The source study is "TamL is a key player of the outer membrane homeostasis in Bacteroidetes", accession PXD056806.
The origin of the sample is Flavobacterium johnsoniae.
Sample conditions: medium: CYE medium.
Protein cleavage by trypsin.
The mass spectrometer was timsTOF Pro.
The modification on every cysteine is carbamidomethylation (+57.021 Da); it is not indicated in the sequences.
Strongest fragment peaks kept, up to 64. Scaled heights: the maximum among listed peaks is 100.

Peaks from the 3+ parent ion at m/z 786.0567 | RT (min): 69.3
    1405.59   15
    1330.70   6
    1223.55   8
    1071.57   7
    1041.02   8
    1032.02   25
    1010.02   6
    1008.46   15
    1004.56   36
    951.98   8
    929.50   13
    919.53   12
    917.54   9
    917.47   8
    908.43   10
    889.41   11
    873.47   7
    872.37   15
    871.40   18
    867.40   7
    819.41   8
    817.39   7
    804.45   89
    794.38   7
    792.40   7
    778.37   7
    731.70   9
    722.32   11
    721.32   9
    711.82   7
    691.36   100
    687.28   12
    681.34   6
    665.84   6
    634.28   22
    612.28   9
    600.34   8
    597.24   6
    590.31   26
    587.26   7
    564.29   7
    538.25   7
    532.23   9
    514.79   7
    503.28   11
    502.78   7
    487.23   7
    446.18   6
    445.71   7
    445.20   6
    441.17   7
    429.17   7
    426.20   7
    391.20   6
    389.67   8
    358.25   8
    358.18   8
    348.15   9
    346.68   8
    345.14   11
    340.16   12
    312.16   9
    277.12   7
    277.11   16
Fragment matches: y4 at 503.28, y5 +S at 590.31, y6 +T at 691.36, y7 +L at 804.45, y8 +L at 917.54, y9 +S at 1004.56, y9++ at 502.78, b2 +FE at 277.12, b3 +A at 348.15, b6 +ANT at 634.28, b7 +S at 721.32, b10 +SVT at 1008.46, b12 +TN at 1223.55, y12-H2O at 1330.70, y12-H2O++ at 665.84, y20-NH3++ at 1032.02, b9-H2O at 889.41, int(TNE) at 345.14
Proposed sequence: FEAANTSSVTTNESLLTSLDQK
Certainty: 99%
PTMs: none
Precursor error: +1.7 ppm
Intensity explained: 51%
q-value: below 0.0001
Species: Flavobacterium johnsoniae
Measured neutral mass: 2355.148 Da
Order taken from the database: F1-E2, A4-T6, S8-T10, T11-N12, L19-K22